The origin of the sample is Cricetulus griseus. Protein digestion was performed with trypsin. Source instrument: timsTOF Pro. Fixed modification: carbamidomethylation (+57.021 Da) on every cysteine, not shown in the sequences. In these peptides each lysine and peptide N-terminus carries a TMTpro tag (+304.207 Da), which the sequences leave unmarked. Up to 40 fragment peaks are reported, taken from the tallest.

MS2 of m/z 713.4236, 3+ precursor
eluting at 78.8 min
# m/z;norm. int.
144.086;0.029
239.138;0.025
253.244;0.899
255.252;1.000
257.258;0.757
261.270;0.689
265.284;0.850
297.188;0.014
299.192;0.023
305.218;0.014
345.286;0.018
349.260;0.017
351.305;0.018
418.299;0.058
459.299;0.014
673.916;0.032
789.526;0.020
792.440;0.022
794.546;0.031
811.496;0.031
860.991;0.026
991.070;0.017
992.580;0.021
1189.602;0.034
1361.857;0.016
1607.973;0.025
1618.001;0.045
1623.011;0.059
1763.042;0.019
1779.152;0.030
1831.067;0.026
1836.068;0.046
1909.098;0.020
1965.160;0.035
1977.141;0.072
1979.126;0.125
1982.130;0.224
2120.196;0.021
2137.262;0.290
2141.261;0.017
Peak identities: y4 792.440, y8 1189.602, y10++ +VK 860.991, b1 +I 418.299, b7++ 673.916, b8 +K 1779.152
Call: IVKPNGEKPDE
Probability correct: 0.65
Neutral mass: 2137.249 Da